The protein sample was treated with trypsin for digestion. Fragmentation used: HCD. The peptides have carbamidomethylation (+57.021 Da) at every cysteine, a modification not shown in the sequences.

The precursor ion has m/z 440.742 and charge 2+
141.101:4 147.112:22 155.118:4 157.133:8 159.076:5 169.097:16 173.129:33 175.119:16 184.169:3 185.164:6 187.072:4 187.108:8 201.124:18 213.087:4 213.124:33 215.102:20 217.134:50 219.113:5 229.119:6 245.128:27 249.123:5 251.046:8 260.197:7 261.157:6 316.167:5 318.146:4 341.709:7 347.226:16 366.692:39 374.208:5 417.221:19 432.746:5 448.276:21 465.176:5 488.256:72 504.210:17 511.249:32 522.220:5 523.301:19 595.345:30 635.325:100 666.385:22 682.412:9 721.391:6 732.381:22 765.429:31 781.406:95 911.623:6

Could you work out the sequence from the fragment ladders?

At charge 2+, a precursor m/z of 440.742 gives a neutral mass of 879.469 Da.

y ions: C-terminus first, starting mass water plus a proton (19.018):
y1 147.112: +128.094 = K
y2 260.197: +113.085 = L/I
y3 347.226: +87.029 = S
y4 448.276: +101.050 = T
y5 595.345: +147.069 = F
y6 666.385: +71.040 = A
y7 781.406: +115.021 = D
Step from the final y ion to the whole peptide (MH+): 99.07 = V

The peptide assignment is VDAFTSIK, for which the calculated mass is 879.470 Da. The mass differences alone cannot distinguish L from I.

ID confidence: confident, 99%
Peak identities: 147.112: y_1, 260.197: y_2, 347.226: y_3, 448.276: y_4, 595.345: y_5, 666.385: y_6, 781.406: y_7, 215.102: b_2, 187.108: a_2